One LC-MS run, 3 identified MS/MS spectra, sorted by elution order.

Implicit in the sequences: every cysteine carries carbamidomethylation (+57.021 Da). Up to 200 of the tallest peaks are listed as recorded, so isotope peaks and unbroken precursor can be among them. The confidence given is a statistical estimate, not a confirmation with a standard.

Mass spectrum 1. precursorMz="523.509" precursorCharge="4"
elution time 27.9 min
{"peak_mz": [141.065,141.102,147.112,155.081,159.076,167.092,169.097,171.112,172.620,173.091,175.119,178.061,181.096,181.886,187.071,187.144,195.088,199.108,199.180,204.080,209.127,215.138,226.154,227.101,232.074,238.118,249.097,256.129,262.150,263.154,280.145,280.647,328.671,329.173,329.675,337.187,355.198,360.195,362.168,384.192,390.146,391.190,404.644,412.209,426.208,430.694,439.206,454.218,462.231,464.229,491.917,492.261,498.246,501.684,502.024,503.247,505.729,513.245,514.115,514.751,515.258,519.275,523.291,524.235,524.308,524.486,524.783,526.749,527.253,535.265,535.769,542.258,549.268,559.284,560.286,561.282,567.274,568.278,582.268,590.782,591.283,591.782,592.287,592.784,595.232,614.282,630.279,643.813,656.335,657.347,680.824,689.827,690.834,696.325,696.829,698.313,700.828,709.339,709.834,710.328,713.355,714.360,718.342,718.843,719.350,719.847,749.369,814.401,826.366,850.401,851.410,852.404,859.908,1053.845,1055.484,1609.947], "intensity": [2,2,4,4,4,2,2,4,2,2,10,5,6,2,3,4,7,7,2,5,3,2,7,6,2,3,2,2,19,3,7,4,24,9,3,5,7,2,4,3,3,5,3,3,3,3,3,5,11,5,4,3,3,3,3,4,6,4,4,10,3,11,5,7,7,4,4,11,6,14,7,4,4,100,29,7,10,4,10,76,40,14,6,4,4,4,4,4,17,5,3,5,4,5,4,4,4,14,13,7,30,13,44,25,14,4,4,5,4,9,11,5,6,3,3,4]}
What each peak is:
y1 +R: 175.119
y2 +S: 262.150
y3 +E: 391.190
y4 +A: 462.231
y5 +P: 559.284
y5++: 280.145
y6 +P: 656.335
y6++: 328.671
y7 +G: 713.355
y8 +T: 814.401
b2 +KP: 226.154
b3 +E: 355.198
b5 +PD: 567.274
b9++: 526.749
b10++ +Q: 590.782
b12++ +PT: 689.827
b13++ +G: 718.342
y5-NH3: 542.258
y7-NH3: 696.325
y16-H2O++: 859.908
b2-NH3: 209.127
b3-H2O: 337.187
b3-H2O++: 169.097
b5-H2O: 549.268
b10-NH3++: 582.268
b12-H2O++: 680.824
b13-H2O++: 709.339
int. TG-H2O: 141.065
int. GP: 155.081
int. TG: 159.076
int. PT-CO: 171.112
int. PT-H2O: 181.096
int. DA: 187.071
int. PT: 199.108
int. PE: 227.101
int. PTG-H2O: 238.118
int. PTG: 256.129
int. PDAREE: 698.313
y2 isotope: 263.154
y5++ isotope: 280.647
y6++ isotope: 329.173
y6++ 2nd isotope: 329.675
b9++ isotope: 527.253
y5 isotope: 560.286
b5 isotope: 568.278
b10++ isotope: 591.283
b10++ 2nd isotope: 591.782
b10++ 3rd isotope: 592.287
b13-H2O++ isotope: 709.834
y7 isotope: 714.360
b13++ isotope: 718.843
b13++ 2nd isotope: 719.350
b13++ 3rd isotope: 719.847
Leading candidate: KPEPDAREEQPTGPPAESR
Match confidence: secure, 99%
Modifications: none; Molecular formula: C87H139N27O33; Share of listed intensity explained: 71%

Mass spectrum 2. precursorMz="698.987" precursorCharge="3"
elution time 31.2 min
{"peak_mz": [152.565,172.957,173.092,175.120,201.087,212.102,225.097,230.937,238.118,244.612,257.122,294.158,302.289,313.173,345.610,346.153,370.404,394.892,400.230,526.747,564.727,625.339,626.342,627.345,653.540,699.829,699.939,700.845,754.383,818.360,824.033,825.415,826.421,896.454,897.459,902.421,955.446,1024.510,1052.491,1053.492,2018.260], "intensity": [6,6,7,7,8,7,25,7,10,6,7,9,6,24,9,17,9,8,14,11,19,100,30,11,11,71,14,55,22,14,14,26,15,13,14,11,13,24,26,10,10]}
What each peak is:
y1 +R: 175.120
y4 +GPA: 400.230
y7 +PGA: 625.339
y7++: 313.173
y8 +E: 754.383
y9 +A: 825.415
y10 +A: 896.454
y12 +GA: 1024.510
b2 +AE: 201.087
a2: 173.092
int. AQG: 257.122
y7 isotope: 626.342
y7 2nd isotope: 627.345
y9 isotope: 826.421
y10 isotope: 897.459
Leading candidate: AEEGGGGGEGAAQGAAAEPGAGPAR
Match confidence: probable, 90%
Modifications: none; Molecular formula: C83H131N29O35; Share of listed intensity explained: 44%

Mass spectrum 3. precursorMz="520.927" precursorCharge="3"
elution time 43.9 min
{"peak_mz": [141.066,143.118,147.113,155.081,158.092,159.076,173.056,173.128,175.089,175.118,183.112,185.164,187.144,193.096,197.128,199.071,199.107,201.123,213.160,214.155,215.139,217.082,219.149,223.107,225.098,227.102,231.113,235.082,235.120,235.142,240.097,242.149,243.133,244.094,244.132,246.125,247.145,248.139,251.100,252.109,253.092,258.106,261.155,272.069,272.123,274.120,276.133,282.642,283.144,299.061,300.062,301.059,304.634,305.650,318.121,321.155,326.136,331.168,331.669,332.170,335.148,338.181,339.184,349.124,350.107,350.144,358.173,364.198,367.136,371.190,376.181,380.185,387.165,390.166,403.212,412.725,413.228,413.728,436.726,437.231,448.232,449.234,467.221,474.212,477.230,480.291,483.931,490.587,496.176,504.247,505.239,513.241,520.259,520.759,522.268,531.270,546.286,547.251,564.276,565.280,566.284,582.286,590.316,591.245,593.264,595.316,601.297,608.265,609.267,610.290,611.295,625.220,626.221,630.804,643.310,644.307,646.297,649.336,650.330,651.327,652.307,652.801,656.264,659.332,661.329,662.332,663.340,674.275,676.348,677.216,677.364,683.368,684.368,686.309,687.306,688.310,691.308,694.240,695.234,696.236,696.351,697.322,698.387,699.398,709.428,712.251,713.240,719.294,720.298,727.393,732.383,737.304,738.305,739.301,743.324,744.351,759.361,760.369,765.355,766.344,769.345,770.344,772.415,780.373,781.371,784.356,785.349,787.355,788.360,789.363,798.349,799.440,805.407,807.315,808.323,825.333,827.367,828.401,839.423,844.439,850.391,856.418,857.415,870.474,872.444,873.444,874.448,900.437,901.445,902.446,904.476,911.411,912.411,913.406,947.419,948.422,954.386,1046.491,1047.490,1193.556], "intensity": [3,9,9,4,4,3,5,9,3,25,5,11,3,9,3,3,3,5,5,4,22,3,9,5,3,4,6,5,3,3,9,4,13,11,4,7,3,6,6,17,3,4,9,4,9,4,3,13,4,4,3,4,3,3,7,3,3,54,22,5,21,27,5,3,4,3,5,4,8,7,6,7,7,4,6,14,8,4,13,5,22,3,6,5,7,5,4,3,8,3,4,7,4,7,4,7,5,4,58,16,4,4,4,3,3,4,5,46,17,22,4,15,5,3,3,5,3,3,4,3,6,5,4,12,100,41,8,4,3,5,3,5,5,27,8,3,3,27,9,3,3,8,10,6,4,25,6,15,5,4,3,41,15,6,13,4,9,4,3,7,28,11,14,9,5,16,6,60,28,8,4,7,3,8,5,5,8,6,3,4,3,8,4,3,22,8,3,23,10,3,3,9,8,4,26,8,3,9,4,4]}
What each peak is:
y1 +R: 175.118
y2 +Y: 338.181
y3 +E: 467.221
y4 +P: 564.276
y4++: 282.642
y5 +P: 661.329
y5++: 331.168
b6: 686.309
b7 +T: 787.355
b8 +I: 900.437
y1-NH3: 158.092
y2-NH3: 321.155
y4-NH3: 547.251
y5-NH3: 644.307
b6-NH3++: 335.148
b7-H2O: 769.345
a2: 143.118
a7: 759.361
a8: 872.444
int. PEY: 390.166
y4++ isotope: 283.144
y5++ isotope: 331.669
y5++ 2nd isotope: 332.170
y2 isotope: 339.184
y4 isotope: 565.280
y4 2nd isotope: 566.284
y5 isotope: 662.332
y5 2nd isotope: 663.340
b6 isotope: 687.306
b6 2nd isotope: 688.310
a7 isotope: 760.369
b7-H2O isotope: 770.344
b7 isotope: 788.360
b7 2nd isotope: 789.363
a8 isotope: 873.444
a8 2nd isotope: 874.448
b8 isotope: 901.445
b8 2nd isotope: 902.446
Leading candidate: LGERDDTIPPEYR
Match confidence: secure, 99%
Modifications: none; Molecular formula: C67H105N19O24; Share of listed intensity explained: 38%
Apparently also in the isolation window: NHDEESLECLCR (3+, m/z 521.22): b2 252.109, b3 367.136, y3 448.232, b4 496.176, y4 608.265, b5 625.220, b6 712.251, y5 737.304, b7 825.333, y6 850.391

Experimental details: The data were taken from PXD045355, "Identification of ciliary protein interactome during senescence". Material from Homo sapiens was analysed. Sample conditions: strain: RPTEC/TERT1; material: renal proximal tubular epithelial cells; genotype: APEX2 only; extract: streptavidin enrichment of biotinylated proteins. The proteins were cleaved with trypsin. The instrument used was Q Exactive.